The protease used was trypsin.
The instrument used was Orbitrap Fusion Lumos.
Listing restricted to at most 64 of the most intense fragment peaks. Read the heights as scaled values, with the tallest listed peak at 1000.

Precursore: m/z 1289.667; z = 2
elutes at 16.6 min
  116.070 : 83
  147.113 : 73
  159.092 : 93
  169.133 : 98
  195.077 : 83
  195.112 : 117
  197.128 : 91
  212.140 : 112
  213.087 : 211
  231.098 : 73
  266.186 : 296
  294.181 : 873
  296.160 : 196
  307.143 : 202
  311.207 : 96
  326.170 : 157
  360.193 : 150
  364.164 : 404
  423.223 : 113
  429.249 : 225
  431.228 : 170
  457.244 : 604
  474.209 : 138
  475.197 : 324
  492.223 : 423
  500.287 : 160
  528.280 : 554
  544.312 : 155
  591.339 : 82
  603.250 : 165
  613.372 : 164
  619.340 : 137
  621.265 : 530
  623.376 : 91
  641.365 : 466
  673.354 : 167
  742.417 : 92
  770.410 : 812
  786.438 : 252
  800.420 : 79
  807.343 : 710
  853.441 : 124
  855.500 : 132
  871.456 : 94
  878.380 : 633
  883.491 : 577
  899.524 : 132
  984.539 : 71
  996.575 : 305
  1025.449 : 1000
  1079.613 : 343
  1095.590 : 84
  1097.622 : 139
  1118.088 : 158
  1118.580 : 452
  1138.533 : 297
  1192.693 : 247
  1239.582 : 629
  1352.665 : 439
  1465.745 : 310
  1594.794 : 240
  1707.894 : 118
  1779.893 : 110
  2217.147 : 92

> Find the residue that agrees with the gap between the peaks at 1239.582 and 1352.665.
Delta = 113.083; match: leucine or isoleucine (L/I) (residue mass 113.084).

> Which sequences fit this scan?
- ETLPPVYALELLTIFAWEQGC[Carbamidomethyl]K [confident, 99%]

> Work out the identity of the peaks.
y8+ (1025.449), internal PPV (294.181), y6+ (807.343), y7+ (878.380), y10+ (1239.582), internal PPVY (457.244), internal PPVYA (528.280), y5+ (621.265), internal PPVYAL (641.365), y11+ (1352.665), y4+ (492.223), y3+ (364.164), y4-NH3+ (475.197), y12+ (1465.745), y9+ (1138.533), y13+ (1594.794), b2-H2O+ (213.087), y2+ (307.143), internal PVYA (431.228), internal PVYALE (673.354), y5-H2O+ (603.250), y19++ (1118.088), b3-H2O+ (326.170), internal PVYAL (544.312), internal PVY (360.193), y4-H2O+ (474.209), b6-H2O+ (619.340), b8-H2O+ (853.441), internal PP (195.112), b4-H2O+ (423.223), internal PV-CO (169.133), b8+ (871.456), W immonium (159.092), y19-H2O+ (2217.147), internal PV (197.128), b7+ (800.420), b2+ (231.098), y1+ (147.113), b9+ (984.539)